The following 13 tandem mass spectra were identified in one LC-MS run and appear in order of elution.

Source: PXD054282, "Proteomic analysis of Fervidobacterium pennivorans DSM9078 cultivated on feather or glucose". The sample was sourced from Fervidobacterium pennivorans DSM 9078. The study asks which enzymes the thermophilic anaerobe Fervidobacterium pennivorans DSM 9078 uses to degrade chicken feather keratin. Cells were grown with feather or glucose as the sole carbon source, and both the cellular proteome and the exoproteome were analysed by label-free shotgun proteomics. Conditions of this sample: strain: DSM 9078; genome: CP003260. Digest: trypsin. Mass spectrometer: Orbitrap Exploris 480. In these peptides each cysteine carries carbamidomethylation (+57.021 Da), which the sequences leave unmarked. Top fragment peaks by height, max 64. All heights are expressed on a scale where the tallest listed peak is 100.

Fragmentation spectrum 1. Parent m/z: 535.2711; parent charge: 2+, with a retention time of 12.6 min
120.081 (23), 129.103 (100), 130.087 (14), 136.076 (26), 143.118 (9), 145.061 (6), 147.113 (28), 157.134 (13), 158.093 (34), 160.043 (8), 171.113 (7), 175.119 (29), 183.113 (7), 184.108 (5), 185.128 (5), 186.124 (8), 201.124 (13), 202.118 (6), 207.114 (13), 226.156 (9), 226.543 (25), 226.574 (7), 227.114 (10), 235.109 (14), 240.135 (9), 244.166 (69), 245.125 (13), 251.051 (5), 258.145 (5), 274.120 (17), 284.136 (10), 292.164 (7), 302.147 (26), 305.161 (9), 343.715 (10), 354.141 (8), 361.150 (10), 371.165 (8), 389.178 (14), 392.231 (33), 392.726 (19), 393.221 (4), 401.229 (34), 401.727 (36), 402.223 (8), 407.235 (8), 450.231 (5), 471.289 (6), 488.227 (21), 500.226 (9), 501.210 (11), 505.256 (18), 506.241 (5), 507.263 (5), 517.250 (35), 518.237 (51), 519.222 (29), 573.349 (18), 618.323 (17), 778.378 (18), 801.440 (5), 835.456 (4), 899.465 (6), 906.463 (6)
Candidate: YKDMQKEK [strong]
Modified residues: none | Formula: C46H76N12O15S | Precursor mass error: +0.2 ppm | Source protein: ABC-type dipeptide transport system, periplasmic component (Ferpe_0761, H9UBI5)
Fragment annotation: 147.113 -> y1 | 778.378 -> y6 | 906.463 -> y7 | 292.164 -> b2 | 129.103 -> y1-18 | 130.087 -> y1-17 | 258.145 -> y2-18 | 389.178 -> b3-18 | 136.076 -> imm Y

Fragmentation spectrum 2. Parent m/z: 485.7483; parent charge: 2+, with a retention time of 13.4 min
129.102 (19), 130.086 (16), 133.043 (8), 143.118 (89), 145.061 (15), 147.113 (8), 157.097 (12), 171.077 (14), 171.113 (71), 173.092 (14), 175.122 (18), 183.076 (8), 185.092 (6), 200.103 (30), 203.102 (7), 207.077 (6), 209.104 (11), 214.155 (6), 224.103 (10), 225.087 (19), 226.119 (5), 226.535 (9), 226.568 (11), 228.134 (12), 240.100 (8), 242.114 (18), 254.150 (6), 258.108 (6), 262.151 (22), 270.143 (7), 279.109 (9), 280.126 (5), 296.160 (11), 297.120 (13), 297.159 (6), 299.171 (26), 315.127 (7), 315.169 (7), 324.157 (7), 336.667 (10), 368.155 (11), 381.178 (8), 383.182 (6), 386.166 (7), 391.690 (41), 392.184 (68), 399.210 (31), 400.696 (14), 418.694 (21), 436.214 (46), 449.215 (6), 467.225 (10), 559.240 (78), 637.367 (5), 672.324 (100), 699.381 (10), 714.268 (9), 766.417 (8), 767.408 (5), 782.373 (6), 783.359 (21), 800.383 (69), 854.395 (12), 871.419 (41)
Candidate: VAQLCHSR [very strong]
Modified residues: only the fixed ones | Formula: C39H67N15O12S | Precursor mass error: +0.6 ppm | Source protein: Amino acid racemase (Ferpe_0789, H9UBL2)
Fragment annotation: 262.151 -> y2 | 399.210 -> y3 | 559.240 -> y4 | 280.126 -> y4^2 | 672.324 -> y5 | 336.667 -> y5^2 | 800.383 -> y6 | 400.696 -> y6^2 | 871.419 -> y7 | 436.214 -> y7^2 | 171.113 -> b2 | 299.171 -> b3 | 782.373 -> y6-18 | 783.359 -> y6-17 | 391.690 -> y6-18^2 | 392.184 -> y6-17^2 | 854.395 -> y7-17 | 143.118 -> a2 | 200.103 -> int. AQ | 133.043 -> imm C(cam)

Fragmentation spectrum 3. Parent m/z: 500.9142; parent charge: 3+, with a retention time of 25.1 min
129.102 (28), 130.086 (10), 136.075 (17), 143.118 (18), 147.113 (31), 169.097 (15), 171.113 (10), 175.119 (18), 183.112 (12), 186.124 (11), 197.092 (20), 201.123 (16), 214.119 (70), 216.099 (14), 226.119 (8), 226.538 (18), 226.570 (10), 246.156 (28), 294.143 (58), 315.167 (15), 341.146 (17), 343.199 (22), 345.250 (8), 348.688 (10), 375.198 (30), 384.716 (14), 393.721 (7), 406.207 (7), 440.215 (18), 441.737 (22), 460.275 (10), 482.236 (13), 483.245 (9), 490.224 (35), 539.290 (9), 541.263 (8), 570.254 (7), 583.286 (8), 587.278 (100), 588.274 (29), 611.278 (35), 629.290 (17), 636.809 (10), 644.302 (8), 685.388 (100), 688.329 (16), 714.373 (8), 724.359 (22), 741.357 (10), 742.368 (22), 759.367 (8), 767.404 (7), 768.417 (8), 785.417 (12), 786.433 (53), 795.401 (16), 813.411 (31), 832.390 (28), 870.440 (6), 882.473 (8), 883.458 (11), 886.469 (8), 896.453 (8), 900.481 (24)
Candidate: EVDREIATPDEAR [very strong]
Modified residues: none | Formula: C61H101N19O25 | Precursor mass error: -0.6 ppm | Source protein: 3-keto-5-aminohexanoate cleavage protein (Ferpe_0539, H9UAY4)
Fragment annotation: 175.119 -> y1 | 246.156 -> y2 | 375.198 -> y3 | 490.224 -> y4 | 587.278 -> y5 | 294.143 -> y5^2 | 688.329 -> y6 | 759.367 -> y7 | 636.809 -> y11^2 | 629.290 -> b5 | 742.368 -> b6 | 813.411 -> b7 | 570.254 -> y5-17 | 741.357 -> y7-18 | 482.236 -> b4-18 | 611.278 -> b5-18 | 724.359 -> b6-18 | 795.401 -> b7-18 | 896.453 -> b8-18 | 201.123 -> a2 | 714.373 -> a6 | 785.417 -> a7
Apparently also in the isolation window: VNTPQDVVK, 2+, precursor 500.28. Ions: 147.113 -> y1 | 214.119 -> b2 | 315.167 -> b3 | 345.250 -> y3 | 460.275 -> y4 | 685.388 -> y6 | 786.433 -> y7 | 900.481 -> y8

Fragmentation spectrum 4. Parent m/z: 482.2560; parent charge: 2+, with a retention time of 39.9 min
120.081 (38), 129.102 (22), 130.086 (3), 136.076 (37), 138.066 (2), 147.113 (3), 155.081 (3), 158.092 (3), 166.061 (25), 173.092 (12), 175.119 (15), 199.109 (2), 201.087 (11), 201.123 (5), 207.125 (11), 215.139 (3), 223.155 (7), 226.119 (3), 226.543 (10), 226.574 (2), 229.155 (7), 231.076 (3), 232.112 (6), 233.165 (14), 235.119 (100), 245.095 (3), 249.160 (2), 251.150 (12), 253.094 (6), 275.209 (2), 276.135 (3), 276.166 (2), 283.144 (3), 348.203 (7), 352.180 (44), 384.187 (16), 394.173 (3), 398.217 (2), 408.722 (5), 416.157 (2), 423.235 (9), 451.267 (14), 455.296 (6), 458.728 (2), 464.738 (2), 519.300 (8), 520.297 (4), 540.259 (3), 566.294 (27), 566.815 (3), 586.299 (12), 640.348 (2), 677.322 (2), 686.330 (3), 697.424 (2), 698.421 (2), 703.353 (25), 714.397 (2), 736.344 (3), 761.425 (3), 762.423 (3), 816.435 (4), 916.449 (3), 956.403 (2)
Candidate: FLHDYLR [very strong]
Modified residues: none | Formula: C46H66N12O11 | Precursor mass error: +0.0 ppm | Source protein: AAA-ATPase-like domain-containing protein (Ferpe_1723, H9UE36)
Fragment annotation: 175.119 -> y1 | 451.267 -> y3 | 566.294 -> y4 | 703.353 -> y5 | 352.180 -> y5^2 | 816.435 -> y6 | 408.722 -> y6^2 | 398.217 -> b3 | 158.092 -> y1-17 | 686.330 -> y5-17 | 233.165 -> a2 | 416.157 -> int. HDY | 120.081 -> imm F | 136.076 -> imm Y
Apparently also in the isolation window: M(ox)GYYSDKYFTR, 3+, precursor 482.88. Ions: 276.166 -> y2 | 423.235 -> y3 | 586.299 -> y4 | 714.397 -> y5 | 916.449 -> y7

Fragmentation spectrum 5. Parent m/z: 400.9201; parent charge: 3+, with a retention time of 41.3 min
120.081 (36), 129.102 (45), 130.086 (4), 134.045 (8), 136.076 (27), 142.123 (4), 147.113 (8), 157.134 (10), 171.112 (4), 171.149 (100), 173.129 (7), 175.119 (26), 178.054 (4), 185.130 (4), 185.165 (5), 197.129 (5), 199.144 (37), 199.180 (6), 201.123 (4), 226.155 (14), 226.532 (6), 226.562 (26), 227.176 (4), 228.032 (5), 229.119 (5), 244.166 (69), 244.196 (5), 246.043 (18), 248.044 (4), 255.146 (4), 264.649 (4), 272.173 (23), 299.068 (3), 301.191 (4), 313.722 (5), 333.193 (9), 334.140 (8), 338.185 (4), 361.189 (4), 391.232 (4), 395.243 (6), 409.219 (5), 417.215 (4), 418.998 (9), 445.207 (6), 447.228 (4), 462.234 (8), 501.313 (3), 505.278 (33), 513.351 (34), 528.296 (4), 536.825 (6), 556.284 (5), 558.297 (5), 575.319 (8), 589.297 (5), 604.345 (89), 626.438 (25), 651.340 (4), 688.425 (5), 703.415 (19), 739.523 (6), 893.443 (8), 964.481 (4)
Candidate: KADFILLKPR [very strong]
Modified residues: none | Formula: C57H97N15O13 | Precursor mass error: -0.5 ppm | Source protein: Type-2 restriction enzyme (Ferpe_1710, H9UE23)
Fragment annotation: 175.119 -> y1 | 272.173 -> y2 | 513.351 -> y4 | 626.438 -> y5 | 313.722 -> y5^2 | 739.523 -> y6 | 501.313 -> y8^2 | 536.825 -> y9^2 | 462.234 -> b4 | 575.319 -> b5 | 255.146 -> y2-17 | 445.207 -> b4-17 | 558.297 -> b5-17 | 395.243 -> p-17^3 | 334.140 -> int. ADF | 447.228 -> int. ADFI | 120.081 -> imm F

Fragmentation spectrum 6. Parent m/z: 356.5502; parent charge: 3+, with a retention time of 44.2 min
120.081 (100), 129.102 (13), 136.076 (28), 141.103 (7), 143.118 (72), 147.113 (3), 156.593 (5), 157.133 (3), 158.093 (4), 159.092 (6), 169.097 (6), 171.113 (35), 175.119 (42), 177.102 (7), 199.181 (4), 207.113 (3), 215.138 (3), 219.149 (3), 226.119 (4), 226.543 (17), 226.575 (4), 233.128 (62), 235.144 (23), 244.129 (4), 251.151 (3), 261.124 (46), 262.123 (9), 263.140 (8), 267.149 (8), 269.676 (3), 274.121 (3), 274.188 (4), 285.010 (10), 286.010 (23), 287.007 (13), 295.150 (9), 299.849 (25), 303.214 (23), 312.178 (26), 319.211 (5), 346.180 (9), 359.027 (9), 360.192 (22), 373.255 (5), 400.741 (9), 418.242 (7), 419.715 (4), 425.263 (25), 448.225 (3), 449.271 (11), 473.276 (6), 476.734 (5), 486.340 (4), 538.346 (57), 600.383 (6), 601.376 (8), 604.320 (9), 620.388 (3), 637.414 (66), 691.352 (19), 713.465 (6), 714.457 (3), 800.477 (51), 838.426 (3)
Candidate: VAPYVLIHR [very strong]
Modified residues: none | Formula: C51H82N14O11 | Precursor mass error: +0.0 ppm | Source protein: MoxR-like ATPase (Ferpe_1027, H9UC92)
Fragment annotation: 175.119 -> y1 | 312.178 -> y2 | 156.593 -> y2^2 | 425.263 -> y3 | 538.346 -> y4 | 269.676 -> y4^2 | 637.414 -> y5 | 319.211 -> y5^2 | 800.477 -> y6 | 400.741 -> y6^2 | 449.271 -> y7^2 | 299.849 -> y7^3 | 171.113 -> b2 | 158.093 -> y1-17 | 295.150 -> y2-17 | 620.388 -> y5-17 | 143.118 -> a2 | 141.103 -> int. AP-28 | 169.097 -> int. AP | 233.128 -> int. PY-28 | 235.144 -> int. YV-28 | 251.151 -> int. IH | 261.124 -> int. PY | 263.140 -> int. YV | 360.192 -> int. PYV | 473.276 -> int. PYVL | 136.076 -> imm Y

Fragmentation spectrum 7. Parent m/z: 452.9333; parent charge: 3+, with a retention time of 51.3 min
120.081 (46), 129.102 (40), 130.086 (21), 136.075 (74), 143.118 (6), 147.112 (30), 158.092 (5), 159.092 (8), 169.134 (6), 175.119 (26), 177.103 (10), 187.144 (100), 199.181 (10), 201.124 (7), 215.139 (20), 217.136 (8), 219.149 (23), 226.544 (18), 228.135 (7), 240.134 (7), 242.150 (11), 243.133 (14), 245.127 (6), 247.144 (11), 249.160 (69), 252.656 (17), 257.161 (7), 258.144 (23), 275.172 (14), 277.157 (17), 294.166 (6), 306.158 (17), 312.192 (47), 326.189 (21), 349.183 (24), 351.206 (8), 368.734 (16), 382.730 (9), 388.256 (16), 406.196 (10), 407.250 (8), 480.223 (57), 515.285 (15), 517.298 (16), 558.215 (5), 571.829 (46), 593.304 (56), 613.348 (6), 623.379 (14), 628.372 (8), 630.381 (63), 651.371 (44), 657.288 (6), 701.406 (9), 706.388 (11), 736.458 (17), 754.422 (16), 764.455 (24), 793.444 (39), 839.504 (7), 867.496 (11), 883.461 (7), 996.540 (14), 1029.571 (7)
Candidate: TLINLREQLEK [very strong]
Modified residues: none | Formula: C59H105N17O19 | Precursor mass error: +0.6 ppm | Source protein: Polymerase with PALM domain, HD hydrolase domain and Zn ribbon (Ferpe_1517, H9UDJ2)
Fragment annotation: 147.112 -> y1 | 517.298 -> y4 | 1029.571 -> y8 | 515.285 -> y8^2 | 571.829 -> y9^2 | 628.372 -> y10^2 | 215.139 -> b2 | 129.102 -> y1-18 | 130.086 -> y1-17 | 258.144 -> y2-18 | 187.144 -> a2
Apparently also in the isolation window: HRLPFIIMSSR, 3+, precursor 452.92. Ions: 175.119 -> y1 | 294.166 -> b2 | 349.183 -> y3 | 407.250 -> b3 | 480.223 -> y4 | 593.304 -> y5 | 651.371 -> b5 | 706.388 -> y6 | 764.455 -> b6

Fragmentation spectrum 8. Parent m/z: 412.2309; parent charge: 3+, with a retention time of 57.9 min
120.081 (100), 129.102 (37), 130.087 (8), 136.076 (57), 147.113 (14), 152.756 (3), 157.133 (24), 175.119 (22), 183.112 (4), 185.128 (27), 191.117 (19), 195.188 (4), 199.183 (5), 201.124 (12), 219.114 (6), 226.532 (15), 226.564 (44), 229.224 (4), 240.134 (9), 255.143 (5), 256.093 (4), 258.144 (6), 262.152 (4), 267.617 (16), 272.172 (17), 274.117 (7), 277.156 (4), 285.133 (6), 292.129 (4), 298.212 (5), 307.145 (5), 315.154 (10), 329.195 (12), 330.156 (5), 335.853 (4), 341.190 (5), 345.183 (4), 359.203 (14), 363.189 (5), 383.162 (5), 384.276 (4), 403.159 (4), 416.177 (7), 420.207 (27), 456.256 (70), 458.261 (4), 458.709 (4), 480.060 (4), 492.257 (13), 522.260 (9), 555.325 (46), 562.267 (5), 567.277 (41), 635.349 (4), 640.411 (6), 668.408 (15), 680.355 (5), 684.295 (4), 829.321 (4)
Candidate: RLADVLFGSEK [very strong]
Modified residues: none | Formula: C55H91N15O17 | Precursor mass error: -0.7 ppm | Source protein: ATPase with chaperone activity, ATP-binding subunit (Ferpe_0227, H9UA35)
Fragment annotation: 147.113 -> y1 | 363.189 -> y3 | 420.207 -> y4 | 567.277 -> y5 | 680.355 -> y6 | 456.256 -> b4 | 555.325 -> b5 | 668.408 -> b6 | 129.102 -> y1-18 | 130.087 -> y1-17 | 258.144 -> y2-18 | 640.411 -> a6 | 157.133 -> int. LA-28 | 185.128 -> int. LA | 274.117 -> int. FGS-18 | 292.129 -> int. FGS | 120.081 -> imm F

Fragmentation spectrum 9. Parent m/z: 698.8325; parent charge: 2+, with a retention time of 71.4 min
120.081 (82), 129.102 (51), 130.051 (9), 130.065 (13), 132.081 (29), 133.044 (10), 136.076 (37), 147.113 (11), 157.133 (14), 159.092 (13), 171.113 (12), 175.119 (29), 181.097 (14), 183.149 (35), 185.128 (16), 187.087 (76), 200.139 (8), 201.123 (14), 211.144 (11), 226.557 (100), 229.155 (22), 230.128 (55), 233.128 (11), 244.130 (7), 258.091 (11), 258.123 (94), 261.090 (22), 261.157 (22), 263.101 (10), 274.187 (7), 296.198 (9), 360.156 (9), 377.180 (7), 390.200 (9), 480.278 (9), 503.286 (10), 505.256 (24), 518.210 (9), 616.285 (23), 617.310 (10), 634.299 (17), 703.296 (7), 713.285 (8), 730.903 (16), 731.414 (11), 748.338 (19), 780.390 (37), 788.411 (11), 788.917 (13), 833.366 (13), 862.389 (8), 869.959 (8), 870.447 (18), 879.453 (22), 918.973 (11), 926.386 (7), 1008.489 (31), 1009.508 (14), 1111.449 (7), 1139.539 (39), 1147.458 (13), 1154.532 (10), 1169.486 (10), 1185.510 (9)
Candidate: AWMEVYNLENK [very strong]
Modified residues: none | Formula: C63H93N15O19S | Precursor mass error: +0.8 ppm | Source protein: Cellobiose phosphorylase (Ferpe_0439, H9UAN6)
Fragment annotation: 147.113 -> y1 | 261.157 -> y2 | 390.200 -> y3 | 503.286 -> y4 | 780.390 -> y6 | 879.453 -> y7 | 1008.489 -> y8 | 1139.539 -> y9 | 258.123 -> b2 | 518.210 -> b4 | 129.102 -> y1-18 | 244.130 -> y2-17 | 230.128 -> a2 | 360.156 -> int. MEV | 377.180 -> int. VYN | 136.076 -> imm Y | 159.092 -> imm W

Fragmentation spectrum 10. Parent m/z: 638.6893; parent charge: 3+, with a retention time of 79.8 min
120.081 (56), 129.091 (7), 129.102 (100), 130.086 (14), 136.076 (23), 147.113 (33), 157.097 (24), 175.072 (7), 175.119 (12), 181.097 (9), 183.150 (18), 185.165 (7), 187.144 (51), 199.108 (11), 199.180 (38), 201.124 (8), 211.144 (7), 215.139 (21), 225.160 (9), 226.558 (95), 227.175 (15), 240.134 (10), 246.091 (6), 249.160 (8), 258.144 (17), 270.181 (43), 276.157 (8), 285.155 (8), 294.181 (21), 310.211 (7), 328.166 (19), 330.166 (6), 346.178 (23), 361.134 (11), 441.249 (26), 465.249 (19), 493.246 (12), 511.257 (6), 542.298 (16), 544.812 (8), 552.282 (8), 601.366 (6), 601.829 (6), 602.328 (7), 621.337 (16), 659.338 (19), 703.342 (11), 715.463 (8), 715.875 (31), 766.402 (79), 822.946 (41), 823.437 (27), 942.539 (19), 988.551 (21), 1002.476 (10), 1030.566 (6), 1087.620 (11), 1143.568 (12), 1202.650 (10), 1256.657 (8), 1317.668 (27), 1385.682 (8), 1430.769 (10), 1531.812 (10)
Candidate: GVIITLDDVTERVNLEK [very strong]
Modified residues: none | Formula: C83H144N22O29 | Precursor mass error: -0.5 ppm | Source protein: histidine kinase (Ferpe_1515, H9UDJ0)
Fragment annotation: 147.113 -> y1 | 276.157 -> y2 | 988.551 -> y8 | 1087.620 -> y9 | 1202.650 -> y10 | 601.829 -> y10^2 | 1317.668 -> y11 | 659.338 -> y11^2 | 1430.769 -> y12 | 715.875 -> y12^2 | 1531.812 -> y13 | 766.402 -> y13^2 | 822.946 -> y14^2 | 157.097 -> b2 | 270.181 -> b3 | 130.086 -> y1-17 | 258.144 -> y2-18 | 129.102 -> a2 | 187.144 -> int. IT-28 | 199.180 -> int. II-28 | 201.124 -> int. VT | 215.139 -> int. IT | 227.175 -> int. II | 330.166 -> int. TLD | 602.328 -> y10^2 M+1

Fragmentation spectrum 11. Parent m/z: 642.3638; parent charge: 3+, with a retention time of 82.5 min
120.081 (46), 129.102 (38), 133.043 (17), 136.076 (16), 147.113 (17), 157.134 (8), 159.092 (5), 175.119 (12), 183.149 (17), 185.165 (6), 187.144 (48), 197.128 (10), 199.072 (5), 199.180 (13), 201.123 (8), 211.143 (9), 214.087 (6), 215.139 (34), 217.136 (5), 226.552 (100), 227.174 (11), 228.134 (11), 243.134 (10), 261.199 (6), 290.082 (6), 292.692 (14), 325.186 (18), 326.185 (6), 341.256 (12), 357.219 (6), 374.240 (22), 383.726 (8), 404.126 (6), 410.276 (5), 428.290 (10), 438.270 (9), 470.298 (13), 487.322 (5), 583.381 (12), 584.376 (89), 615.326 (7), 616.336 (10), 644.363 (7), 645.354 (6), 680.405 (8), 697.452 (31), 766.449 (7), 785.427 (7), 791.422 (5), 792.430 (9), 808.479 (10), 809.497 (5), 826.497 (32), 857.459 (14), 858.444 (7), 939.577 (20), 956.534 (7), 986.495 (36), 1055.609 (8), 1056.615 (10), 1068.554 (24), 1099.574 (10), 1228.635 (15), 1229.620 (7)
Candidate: KLVELNCEIELPINLK [very strong]
Modified residues: only the fixed ones | Formula: C86H149N21O26S | Precursor mass error: -0.4 ppm | Source protein: DNA polymerase I (polA, H9UAM5)
Fragment annotation: 147.113 -> y1 | 374.240 -> y3 | 487.322 -> y4 | 584.376 -> y5 | 292.692 -> y5^2 | 697.452 -> y6 | 826.497 -> y7 | 939.577 -> y8 | 341.256 -> b3 | 470.298 -> b4 | 583.381 -> b5 | 857.459 -> b7 | 986.495 -> b8 | 1099.574 -> b9 | 1228.635 -> b10 | 129.102 -> y1-18 | 357.219 -> y3-17 | 808.479 -> y7-18 | 680.405 -> b6-17 | 325.186 -> int. PIN | 404.126 -> int. NCE | 438.270 -> int. LPIN | 133.043 -> imm C(cam)

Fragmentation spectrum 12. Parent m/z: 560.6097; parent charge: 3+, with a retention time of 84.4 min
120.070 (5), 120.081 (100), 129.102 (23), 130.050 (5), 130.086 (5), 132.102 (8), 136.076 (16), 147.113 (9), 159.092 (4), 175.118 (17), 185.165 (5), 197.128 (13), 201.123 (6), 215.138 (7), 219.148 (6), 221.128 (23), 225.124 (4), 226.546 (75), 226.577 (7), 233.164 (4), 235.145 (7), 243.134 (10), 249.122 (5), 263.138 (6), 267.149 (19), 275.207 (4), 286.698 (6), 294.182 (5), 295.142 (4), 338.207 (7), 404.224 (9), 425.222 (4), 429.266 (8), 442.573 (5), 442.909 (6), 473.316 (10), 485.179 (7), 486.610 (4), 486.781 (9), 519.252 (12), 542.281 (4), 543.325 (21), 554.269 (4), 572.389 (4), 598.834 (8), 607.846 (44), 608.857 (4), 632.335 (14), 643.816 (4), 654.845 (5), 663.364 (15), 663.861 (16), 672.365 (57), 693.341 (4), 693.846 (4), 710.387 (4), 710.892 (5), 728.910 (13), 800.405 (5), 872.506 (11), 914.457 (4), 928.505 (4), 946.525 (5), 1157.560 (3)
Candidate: FFVEDKNFVEMFK [very strong]
Modified residues: none | Formula: C81H114N16O21S | Precursor mass error: +0.4 ppm | Source protein: Domain HDIG-containing protein (Ferpe_1269, H9UCV6)
Fragment annotation: 147.113 -> y1 | 294.182 -> y2 | 425.222 -> y3 | 554.269 -> y4 | 800.405 -> y6 | 914.457 -> y7 | 1157.560 -> y9 | 643.816 -> y10^2 | 693.341 -> y11^2 | 295.142 -> b2 | 129.102 -> y1-18 | 130.086 -> y1-17 | 267.149 -> a2 | 120.081 -> imm F | 693.846 -> y11^2 M+1
Apparently also in the isolation window: KFLLELDSVLDTQR, 3+, precursor 559.64. Ions: 175.118 -> y1 | 404.224 -> y3 | 519.252 -> y4 | 632.335 -> y5 | 946.525 -> b8

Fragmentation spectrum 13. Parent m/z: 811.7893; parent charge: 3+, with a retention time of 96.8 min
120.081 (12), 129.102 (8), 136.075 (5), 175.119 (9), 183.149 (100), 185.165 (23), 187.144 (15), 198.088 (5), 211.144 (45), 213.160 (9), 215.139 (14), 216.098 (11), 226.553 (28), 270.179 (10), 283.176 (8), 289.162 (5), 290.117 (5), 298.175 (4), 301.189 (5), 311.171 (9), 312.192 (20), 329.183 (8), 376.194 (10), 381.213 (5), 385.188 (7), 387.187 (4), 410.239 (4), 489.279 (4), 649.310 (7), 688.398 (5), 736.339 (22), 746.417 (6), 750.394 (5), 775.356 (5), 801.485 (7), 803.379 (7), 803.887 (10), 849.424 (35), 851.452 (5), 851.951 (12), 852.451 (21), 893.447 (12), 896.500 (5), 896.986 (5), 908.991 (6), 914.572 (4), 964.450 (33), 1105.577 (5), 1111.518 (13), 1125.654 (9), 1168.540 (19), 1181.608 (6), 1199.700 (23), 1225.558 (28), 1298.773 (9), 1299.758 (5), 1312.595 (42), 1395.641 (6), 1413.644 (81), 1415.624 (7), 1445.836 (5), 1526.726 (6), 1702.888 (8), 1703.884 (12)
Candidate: GGTLVTITSGTFVGDLLIENGKIK [strong]
Modified residues: none | Formula: C109H185N27O35 | Precursor mass error: -2.7 ppm | Source protein: Amidohydrolase, imidazolonepropionase (Ferpe_0662, H9UB97)
Fragment annotation: 688.398 -> y6 | 801.485 -> y7 | 914.572 -> y8 | 1199.700 -> y11 | 1298.773 -> y12 | 1445.836 -> y13 | 896.500 -> y17^2 | 216.098 -> b3 | 329.183 -> b4 | 129.102 -> y1-18 | 1125.654 -> y10-17 | 198.088 -> b3-18 | 311.171 -> b4-18 | 410.239 -> b5-18 | 301.189 -> a4 | 120.081 -> imm F